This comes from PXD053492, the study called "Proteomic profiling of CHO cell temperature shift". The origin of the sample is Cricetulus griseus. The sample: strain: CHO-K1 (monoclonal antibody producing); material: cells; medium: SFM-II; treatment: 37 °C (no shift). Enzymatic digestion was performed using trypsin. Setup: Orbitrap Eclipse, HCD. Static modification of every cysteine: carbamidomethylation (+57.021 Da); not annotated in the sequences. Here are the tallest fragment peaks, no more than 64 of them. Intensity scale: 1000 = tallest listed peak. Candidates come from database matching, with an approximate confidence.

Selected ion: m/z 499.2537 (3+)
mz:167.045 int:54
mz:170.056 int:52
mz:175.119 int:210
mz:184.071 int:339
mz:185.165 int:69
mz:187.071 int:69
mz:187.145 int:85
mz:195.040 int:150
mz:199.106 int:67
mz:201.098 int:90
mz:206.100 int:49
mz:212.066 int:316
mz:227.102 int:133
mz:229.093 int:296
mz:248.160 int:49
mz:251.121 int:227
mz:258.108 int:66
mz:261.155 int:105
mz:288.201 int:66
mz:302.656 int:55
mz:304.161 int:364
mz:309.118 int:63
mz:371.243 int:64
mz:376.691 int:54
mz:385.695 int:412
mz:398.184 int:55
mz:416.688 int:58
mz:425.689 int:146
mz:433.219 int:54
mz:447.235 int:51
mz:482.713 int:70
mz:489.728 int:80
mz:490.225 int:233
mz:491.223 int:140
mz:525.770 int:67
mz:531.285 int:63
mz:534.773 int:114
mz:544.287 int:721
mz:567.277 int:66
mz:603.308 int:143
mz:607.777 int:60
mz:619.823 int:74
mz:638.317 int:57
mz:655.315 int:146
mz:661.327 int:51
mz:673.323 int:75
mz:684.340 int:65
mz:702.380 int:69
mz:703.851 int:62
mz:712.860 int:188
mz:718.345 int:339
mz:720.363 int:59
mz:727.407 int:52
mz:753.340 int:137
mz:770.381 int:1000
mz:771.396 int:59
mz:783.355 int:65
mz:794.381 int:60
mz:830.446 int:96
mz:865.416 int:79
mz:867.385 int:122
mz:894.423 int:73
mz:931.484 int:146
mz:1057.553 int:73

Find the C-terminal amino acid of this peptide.
R (arginine).

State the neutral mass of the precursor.
The calculation (m/z − 1.00728) × 3 returns 1494.739 Da.

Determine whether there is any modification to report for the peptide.
No, nothing to report.

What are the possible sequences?
AGEVAHTQVLADER
Probability: 0.99

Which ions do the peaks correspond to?
y1 +R (175.119); y2 +E (304.161); y4 +AD (490.225); y5 +L (603.308); y6 +V (702.380); y7 +Q (830.446); y8 +T (931.484); y9^2 +H (534.773); y11^2 +VA (619.823); y12^2 +E (684.340); y13^2 +G (712.860); b3 +AGE (258.108); b8 (794.381); b9^2 +V (447.235); b13^2 (661.327); y9-18^2 (525.770); y13-18^2 (703.851)
Further peaks fit a co-eluting peptide: MNDAFGDTK/2 at m/z 499.71, with y2 (248.160); y5 (567.277); y6 (638.317); y7 (753.340); y8 (867.385)